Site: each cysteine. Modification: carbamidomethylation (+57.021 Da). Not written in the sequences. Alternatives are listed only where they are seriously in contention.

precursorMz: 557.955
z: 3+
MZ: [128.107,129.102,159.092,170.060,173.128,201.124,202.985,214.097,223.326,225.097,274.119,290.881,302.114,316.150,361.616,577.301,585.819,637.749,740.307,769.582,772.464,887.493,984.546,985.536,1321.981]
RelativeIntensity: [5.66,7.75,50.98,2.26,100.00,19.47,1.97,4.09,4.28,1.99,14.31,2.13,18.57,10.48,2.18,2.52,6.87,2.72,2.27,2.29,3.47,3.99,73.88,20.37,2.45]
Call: TVDWWPDDQIKLR
Confidence: firm, 99%
Modifications: none; Share of listed intensity explained: 83%; Bonds covered: 6 of 12; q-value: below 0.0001
Ions assigned: 159.092 immonium W, 173.128 a2, 201.124 b2, 274.119 int DW-CO, 302.114 int DW, 316.150 b3, 577.301 y9-NH3^2+, 585.819 y9^2+, 772.464 y6, 887.493 y7, 984.546 y8

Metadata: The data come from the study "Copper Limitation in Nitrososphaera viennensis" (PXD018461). The sample originates from Nitrososphaera viennensis EN76. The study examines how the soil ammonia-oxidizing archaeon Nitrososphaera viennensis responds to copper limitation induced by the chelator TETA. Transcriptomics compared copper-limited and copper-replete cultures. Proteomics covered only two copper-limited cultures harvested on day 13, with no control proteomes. The sample: strain: EN76; material: cells; treatment: copper limitation (TETA chelator); time: 13 days; extract: TRIzol protein extract. Cleaved with trypsin. Instrument for these spectra: Q Exactive Plus. Peaks come from MaxQuant's processed lists, in which most multiply charged fragments are given as 1+.